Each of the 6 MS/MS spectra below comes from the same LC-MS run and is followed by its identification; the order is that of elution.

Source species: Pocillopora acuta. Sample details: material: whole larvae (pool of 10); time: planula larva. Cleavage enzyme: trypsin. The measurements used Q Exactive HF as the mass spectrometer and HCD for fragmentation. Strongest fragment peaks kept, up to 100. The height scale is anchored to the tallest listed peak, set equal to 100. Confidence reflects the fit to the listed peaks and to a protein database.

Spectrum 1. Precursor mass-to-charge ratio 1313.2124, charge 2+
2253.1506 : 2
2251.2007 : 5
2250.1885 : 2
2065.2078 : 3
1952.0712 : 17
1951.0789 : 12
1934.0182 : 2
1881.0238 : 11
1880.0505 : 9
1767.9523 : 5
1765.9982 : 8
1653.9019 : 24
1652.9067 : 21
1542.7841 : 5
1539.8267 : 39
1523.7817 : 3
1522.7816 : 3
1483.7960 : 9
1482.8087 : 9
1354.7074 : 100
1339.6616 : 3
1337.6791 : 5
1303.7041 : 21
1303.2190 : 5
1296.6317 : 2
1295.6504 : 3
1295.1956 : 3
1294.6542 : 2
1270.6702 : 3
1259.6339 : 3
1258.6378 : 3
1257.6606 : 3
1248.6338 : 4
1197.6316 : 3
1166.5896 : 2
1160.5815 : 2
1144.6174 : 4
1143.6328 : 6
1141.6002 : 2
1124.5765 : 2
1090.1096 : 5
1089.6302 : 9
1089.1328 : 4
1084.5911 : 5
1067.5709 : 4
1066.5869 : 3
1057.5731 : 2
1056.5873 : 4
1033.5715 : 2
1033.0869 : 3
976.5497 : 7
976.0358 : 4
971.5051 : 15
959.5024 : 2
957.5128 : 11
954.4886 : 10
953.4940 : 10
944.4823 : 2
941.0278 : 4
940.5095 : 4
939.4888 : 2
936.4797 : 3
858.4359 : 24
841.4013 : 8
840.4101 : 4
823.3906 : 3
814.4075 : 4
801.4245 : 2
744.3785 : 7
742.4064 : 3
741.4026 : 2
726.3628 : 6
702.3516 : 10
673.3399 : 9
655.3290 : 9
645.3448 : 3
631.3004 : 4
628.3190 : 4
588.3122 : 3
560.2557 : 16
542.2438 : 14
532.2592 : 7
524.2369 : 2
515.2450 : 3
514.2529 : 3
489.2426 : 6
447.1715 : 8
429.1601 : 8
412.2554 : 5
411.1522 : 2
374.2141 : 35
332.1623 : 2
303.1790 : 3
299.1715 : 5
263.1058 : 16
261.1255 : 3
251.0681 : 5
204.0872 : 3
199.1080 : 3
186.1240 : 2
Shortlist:
* ETTDLIANLLGKPNSVVGVNVDAGAR selected as M+2	firm, 99%
Modifications: none
Intensity explained: 78%
Bonds covered: 20 of 25
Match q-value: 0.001
Order not shown by the fragments: E1-D4, G24-R26
Peaks accounted for:
m/z 1354.71: y14
m/z 1539.83: y16
m/z 374.21: y4
m/z 1653.90: y17 13C
m/z 858.44: b8
m/z 1303.70: p-17^2
m/z 1652.91: y17
m/z 1952.07: y20 13C
m/z 560.26: b5
m/z 971.51: b9
m/z 542.24: b5-18
m/z 1951.08: y20
m/z 957.51: y10
m/z 954.49: b9-17
m/z 953.49: b9-18
m/z 702.35: y7
m/z 673.34: b6
m/z 1880.05: y19
m/z 1482.81: y15
m/z 655.33: b6-18
m/z 1089.63: y22^2 13C
m/z 1766.00: b17
m/z 841.40: b8-17
m/z 447.17: b4
m/z 429.16: b4-18
m/z 532.26: a5
m/z 744.38: b7
m/z 489.24: y5
m/z 1143.63: y12
m/z 726.36: b7-18
m/z 2251.20: b22 13C
m/z 299.17: int(IAN)
m/z 1084.59: b10
m/z 1303.22: p-18^2
m/z 1337.68: y14-17
m/z 412.26: int(LIAN)
m/z 1056.59: y11
m/z 1089.13: y22^2
m/z 976.04: y20^2
m/z 940.51: y19^2
m/z 1067.57: b10-17
m/z 840.41: b8-18
m/z 1257.66: y13
m/z 303.18: y3
m/z 1066.59: b10-18
m/z 588.31: y6
m/z 1523.78: y16-17 13C
m/z 1522.78: y16-17
m/z 645.34: a6
m/z 1124.58: b11-17
m/z 1934.02: y20-17
m/z 1141.60: b11
m/z 801.42: y8
m/z 939.49: y10-18
m/z 186.12: int(GK)
m/z 2250.19: b22

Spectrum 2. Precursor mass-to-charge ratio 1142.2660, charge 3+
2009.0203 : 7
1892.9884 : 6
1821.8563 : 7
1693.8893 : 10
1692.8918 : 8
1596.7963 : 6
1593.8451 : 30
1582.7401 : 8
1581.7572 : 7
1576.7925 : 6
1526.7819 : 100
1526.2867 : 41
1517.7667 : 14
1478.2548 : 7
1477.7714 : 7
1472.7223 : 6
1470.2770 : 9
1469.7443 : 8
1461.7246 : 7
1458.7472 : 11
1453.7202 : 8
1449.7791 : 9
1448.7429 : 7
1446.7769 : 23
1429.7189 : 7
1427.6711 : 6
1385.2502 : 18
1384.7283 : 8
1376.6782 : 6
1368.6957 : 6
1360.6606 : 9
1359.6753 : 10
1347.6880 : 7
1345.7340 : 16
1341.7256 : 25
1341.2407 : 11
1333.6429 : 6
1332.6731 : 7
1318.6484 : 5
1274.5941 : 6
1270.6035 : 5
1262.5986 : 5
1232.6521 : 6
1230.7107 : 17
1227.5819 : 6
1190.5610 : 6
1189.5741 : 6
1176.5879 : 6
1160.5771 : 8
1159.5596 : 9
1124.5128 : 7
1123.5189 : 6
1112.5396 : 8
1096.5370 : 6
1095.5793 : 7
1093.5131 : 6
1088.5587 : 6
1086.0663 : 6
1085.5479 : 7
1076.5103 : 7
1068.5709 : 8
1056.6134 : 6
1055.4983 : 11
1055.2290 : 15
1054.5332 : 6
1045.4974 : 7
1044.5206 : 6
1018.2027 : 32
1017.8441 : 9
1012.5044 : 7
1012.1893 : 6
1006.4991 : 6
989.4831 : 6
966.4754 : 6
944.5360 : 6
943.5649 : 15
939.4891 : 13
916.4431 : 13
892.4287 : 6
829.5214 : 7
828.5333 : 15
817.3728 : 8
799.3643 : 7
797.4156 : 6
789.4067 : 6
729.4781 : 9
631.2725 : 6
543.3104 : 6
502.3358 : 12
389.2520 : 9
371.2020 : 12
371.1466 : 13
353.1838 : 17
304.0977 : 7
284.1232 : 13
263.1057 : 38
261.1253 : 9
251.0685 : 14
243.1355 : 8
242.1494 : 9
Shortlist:
* EIQPGESPYSVVKDSLVFTDSSLDVNILNKK selected as M+3	firm, 99%
Modifications: none
Intensity explained: 39%
Bonds covered: 15 of 30
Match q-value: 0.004
Order not shown by the fragments: E1-I2, G5-E6, P8-V12, K13-L16, S21-L23, V25-I27, N29-K31
Peaks accounted for:
m/z 1526.78: y28^2 13C
m/z 1526.29: y28^2
m/z 1593.85: y14
m/z 1446.78: y13
m/z 1230.71: y11
m/z 353.18: b3-18
m/z 1345.73: y12
m/z 943.56: y8
m/z 828.53: y7
m/z 1517.77: y28-17^2
m/z 284.12: int(PGE)
m/z 502.34: y4
m/z 1341.24: y24^2
m/z 1693.89: y15 13C
m/z 389.25: y3
m/z 1692.89: y15
m/z 1384.73: y25^2
m/z 1068.57: y19^2
m/z 243.14: b2
m/z 1477.77: y27^2
m/z 1576.79: y14-17
m/z 631.27: int(PGESPY)
m/z 797.42: y14^2
m/z 1096.54: b20^2

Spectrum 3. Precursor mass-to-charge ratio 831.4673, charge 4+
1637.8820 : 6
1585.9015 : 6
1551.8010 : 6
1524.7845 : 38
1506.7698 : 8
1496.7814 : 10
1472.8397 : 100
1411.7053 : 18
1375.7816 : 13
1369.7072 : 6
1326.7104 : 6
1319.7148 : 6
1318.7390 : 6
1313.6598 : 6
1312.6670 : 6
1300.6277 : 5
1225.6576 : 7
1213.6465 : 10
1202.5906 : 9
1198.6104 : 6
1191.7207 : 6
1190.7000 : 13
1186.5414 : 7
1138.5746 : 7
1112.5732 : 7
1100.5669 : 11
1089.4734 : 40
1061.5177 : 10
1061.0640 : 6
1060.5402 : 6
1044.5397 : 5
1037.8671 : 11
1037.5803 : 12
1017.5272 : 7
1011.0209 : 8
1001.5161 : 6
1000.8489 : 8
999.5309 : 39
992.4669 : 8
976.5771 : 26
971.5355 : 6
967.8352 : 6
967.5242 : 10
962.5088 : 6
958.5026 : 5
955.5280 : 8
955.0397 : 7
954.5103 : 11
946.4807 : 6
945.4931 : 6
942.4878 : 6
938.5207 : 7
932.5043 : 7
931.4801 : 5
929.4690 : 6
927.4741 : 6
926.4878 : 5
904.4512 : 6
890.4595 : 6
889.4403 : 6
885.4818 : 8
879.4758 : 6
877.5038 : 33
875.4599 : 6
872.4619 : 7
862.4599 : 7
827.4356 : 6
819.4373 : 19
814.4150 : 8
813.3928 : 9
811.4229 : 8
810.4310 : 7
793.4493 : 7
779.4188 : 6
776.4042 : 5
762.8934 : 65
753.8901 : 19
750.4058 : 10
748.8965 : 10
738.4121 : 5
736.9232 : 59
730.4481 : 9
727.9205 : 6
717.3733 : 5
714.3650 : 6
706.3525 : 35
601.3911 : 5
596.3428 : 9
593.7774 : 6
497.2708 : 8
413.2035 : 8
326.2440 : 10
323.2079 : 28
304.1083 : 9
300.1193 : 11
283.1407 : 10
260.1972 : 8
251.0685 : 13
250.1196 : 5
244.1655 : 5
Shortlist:
* LVIPSDLGYGDRGAPPKIPGGATLVFEVELLK selected as M+1	good, 90%
Modifications: none
Intensity explained: 34%
Bonds covered: 9 of 31
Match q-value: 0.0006
Order not shown by the fragments: L1-I3, P4-K17, G20-A22, T23-L24, F26-E27, V28-L30, L31-K32
Peaks accounted for:
m/z 1472.84: y14
m/z 736.92: y14^2
m/z 999.53: y29^3
m/z 877.50: y7
m/z 323.21: int(PPK)
m/z 976.58: y8
m/z 1190.70: y10
m/z 1375.78: y13
m/z 300.12: int(PSD)
m/z 283.14: int(PGGA)
m/z 326.24: b3
m/z 413.20: int(IPSD)
m/z 497.27: int(PGGATL)
m/z 260.20: y2
m/z 1112.57: b11-18
m/z 727.92: y14-18^2
m/z 1585.90: y15
m/z 601.39: y5

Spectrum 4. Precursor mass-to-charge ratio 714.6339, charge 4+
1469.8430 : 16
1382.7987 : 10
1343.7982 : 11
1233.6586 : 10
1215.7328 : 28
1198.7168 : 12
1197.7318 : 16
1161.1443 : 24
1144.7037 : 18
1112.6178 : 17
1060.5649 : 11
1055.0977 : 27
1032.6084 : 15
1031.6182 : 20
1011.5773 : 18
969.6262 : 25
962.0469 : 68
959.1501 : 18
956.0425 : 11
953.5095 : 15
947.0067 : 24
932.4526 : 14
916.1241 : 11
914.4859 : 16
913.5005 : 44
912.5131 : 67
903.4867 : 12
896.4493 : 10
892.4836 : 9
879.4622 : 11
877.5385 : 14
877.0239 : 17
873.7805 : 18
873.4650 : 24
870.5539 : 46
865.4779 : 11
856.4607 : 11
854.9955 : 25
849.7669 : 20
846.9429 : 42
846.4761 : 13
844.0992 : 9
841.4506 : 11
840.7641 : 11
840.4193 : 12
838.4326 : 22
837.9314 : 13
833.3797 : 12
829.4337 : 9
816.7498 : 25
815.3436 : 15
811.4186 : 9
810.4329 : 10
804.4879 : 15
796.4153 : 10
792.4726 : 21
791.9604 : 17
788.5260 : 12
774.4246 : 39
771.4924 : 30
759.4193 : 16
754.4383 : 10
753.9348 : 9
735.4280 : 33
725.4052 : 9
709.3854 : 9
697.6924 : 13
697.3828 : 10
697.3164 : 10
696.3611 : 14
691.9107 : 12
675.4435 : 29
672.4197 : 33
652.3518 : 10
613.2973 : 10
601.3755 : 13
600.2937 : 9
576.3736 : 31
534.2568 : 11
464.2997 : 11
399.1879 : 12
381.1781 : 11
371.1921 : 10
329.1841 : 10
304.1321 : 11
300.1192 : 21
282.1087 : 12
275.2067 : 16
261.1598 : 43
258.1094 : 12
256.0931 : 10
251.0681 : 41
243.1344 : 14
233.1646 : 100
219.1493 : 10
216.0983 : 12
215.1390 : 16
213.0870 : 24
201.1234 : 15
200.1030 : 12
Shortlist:
* FLEGSPDSVVDTTYKALNELVTSIKK selected as M+1	firm, 99%
Modifications: none
Intensity explained: 49%
Bonds covered: 19 of 25
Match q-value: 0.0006
Order not shown by the fragments: F1-L2, E3-S5, N18-E19, T22-I24
Peaks accounted for:
m/z 233.16: a2
m/z 962.05: y17^2
m/z 912.51: y16^2
m/z 261.16: b2
m/z 774.42: y21^3
m/z 672.42: y12^2
m/z 576.37: y5
m/z 771.49: y7-17
m/z 675.44: y6
m/z 1215.73: y11
m/z 1055.10: y19^2
m/z 855.00: y15^2
m/z 213.09: int(PD)
m/z 1161.14: y21^2
m/z 300.12: int(SPD)
m/z 1031.62: y9
m/z 1011.58: y18^2
m/z 1144.70: y10
m/z 1112.62: y20^2
m/z 275.21: y2
m/z 215.14: int(LE-28)
m/z 1197.73: y11-18
m/z 201.12: int(VT)
m/z 815.34: b8-18
m/z 804.49: y14^2
m/z 932.45: b9
m/z 243.13: int(LE)
m/z 846.48: y15-17^2
m/z 833.38: b8
m/z 282.11: int(SPD-18)
m/z 903.49: b25^3
m/z 399.19: int(PDSV)
m/z 788.53: y7
m/z 1198.72: y11-17
m/z 534.26: b5
m/z 754.44: y13^2 13C
m/z 613.30: b6-18
m/z 753.93: y13^2

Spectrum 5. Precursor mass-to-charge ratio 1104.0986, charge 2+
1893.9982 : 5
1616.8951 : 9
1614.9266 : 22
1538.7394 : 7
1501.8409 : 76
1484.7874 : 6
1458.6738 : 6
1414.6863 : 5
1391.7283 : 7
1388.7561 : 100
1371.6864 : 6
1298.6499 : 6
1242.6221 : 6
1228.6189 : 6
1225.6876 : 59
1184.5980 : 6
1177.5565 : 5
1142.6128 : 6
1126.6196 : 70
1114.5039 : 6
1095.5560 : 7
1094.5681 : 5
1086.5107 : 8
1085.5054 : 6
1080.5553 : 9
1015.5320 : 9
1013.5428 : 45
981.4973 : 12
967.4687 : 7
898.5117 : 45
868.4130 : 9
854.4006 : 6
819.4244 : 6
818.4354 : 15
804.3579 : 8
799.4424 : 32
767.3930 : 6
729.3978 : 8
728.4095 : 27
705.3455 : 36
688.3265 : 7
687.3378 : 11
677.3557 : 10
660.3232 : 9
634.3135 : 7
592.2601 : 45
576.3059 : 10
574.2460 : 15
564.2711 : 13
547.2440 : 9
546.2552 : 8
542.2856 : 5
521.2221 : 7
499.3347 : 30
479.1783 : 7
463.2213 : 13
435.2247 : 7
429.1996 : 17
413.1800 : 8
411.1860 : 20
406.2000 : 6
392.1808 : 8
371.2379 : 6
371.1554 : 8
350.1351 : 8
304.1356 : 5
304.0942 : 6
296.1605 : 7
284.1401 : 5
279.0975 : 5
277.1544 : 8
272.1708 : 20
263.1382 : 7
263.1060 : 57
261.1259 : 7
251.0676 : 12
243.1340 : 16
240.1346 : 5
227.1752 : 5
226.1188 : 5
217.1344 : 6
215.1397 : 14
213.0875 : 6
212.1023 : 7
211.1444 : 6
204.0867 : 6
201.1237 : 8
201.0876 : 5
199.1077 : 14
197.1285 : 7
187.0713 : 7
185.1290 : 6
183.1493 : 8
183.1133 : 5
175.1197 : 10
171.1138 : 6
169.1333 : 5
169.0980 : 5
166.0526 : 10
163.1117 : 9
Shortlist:
* ELADYIIYVIDVAGGDKVPR selected as M+1	firm, 99%
Modifications: none
Intensity explained: 66%
Bonds covered: 15 of 19
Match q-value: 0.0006
Order not shown by the fragments: E1-L2, A3-D4, G14-D16
Peaks accounted for:
m/z 1388.76: y13
m/z 1501.84: y14
m/z 1126.62: y11
m/z 1225.69: y12
m/z 1013.54: y10
m/z 592.26: b5
m/z 898.51: y9
m/z 705.35: b6
m/z 799.44: y8
m/z 499.33: y4
m/z 728.41: y7
m/z 1614.93: y15
m/z 272.17: y2
m/z 411.19: b4-18
m/z 429.20: b4
m/z 243.13: b2
m/z 818.44: b7
m/z 574.25: b5-18
m/z 215.14: a2
m/z 564.27: a5
m/z 463.22: int(LADY)
m/z 981.50: b8
m/z 687.34: b6-18
m/z 677.36: a6
m/z 175.12: y1
m/z 1080.56: b9
m/z 277.15: int(YI)
m/z 392.18: int(DYI)
m/z 350.14: int(ADY)
m/z 263.14: int(YV)
m/z 197.13: int(VP)
m/z 187.07: int(AD)
m/z 296.16: b3-18
m/z 185.13: int(LA)
m/z 371.24: y3
m/z 171.11: int(VA)
m/z 1484.79: y14-17
m/z 1094.57: p-18^2
m/z 279.10: int(DY)
m/z 169.13: int(VP-28)
m/z 227.18: int(II)

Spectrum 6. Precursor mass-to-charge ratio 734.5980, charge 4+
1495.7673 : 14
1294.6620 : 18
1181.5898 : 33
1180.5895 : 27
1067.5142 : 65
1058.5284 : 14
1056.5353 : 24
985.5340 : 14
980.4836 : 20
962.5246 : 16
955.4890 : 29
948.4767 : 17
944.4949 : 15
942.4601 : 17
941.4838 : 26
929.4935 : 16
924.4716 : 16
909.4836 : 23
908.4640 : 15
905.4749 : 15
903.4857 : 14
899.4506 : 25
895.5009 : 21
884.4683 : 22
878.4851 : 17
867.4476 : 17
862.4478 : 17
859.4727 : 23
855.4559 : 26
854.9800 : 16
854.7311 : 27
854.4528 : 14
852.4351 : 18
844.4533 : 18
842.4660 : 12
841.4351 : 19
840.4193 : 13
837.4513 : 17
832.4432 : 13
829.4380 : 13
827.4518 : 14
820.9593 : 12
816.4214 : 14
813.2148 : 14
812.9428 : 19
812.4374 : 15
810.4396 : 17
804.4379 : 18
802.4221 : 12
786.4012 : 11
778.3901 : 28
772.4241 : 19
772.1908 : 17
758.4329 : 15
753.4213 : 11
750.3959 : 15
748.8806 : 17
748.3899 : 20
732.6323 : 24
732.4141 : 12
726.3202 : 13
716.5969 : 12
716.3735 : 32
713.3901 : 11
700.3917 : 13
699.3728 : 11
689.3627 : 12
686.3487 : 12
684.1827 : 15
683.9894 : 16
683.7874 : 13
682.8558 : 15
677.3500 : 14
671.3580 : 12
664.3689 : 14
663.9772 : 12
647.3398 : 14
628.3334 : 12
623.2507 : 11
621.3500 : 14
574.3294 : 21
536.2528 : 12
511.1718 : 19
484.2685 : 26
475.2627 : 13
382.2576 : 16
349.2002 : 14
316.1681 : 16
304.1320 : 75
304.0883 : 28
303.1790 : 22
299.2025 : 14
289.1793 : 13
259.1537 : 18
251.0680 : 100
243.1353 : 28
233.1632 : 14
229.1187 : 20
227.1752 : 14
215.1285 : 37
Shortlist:
* SVGADNYDAMLDSVMALISQYDVGRDK selected as M+2	good, 95%
* SVGADN(+0.98)YDAMLDSVMALISQYDVGRDK selected as M+1	speculative, 5%
Deamidation and a 13C precursor both add about 1 Da.
Modifications: none
Intensity explained: 19%
Bonds covered: 13 of 26
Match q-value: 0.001
Order not shown by the fragments: S1-D8, A9-M10, L11-D12, S13-V14, G24-K27
Peaks accounted for for the leading candidate:
m/z 1067.51: y9
m/z 1181.59: y10 13C
m/z 955.49: y17^2
m/z 1180.59: y10
m/z 1056.54: y19^2
m/z 574.33: y5
m/z 748.39: y13^2
m/z 980.48: y8
m/z 841.44: y15^2
m/z 852.44: y7
m/z 682.86: y12^2
m/z 1495.77: y13
m/z 647.34: y11^2
m/z 475.26: y4
m/z 832.44: y15-18^2
m/z 671.36: y6-18
m/z 689.36: y6